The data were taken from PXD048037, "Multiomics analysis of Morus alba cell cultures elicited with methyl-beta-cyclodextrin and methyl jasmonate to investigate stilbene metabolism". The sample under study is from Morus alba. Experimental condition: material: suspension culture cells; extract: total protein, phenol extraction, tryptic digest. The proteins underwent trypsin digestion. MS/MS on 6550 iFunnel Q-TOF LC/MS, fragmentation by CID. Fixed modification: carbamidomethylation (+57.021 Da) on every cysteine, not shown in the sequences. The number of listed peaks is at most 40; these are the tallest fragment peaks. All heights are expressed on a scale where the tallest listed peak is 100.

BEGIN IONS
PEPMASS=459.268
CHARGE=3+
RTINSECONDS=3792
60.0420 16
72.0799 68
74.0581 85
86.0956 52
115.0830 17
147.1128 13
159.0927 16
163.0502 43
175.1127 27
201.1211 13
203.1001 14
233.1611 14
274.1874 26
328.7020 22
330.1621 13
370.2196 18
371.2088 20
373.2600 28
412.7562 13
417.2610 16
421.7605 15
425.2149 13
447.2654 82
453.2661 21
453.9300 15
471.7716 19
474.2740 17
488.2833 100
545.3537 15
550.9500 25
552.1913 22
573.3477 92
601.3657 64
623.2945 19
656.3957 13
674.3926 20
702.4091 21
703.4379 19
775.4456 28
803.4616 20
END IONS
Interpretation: [Formyl]-KLFGVTTLDVVR
Reliability: 80%
Alternative assignments: another sequence or form, probability 20%
Fragment assignments: 72.0799 [V immonium], 86.0956 [L/I immonium], 274.1874 [y2], 373.2600 [y3], 453.2661 [precursor-H2O(3+)], 471.7716 [y9-NH3(2+)], 474.2740 [b4], 488.2833 [y4], 573.3477 [b5], 601.3657 [y5], 674.3926 [b6], 702.4091 [y6], 775.4456 [b7], 803.4616 [y7]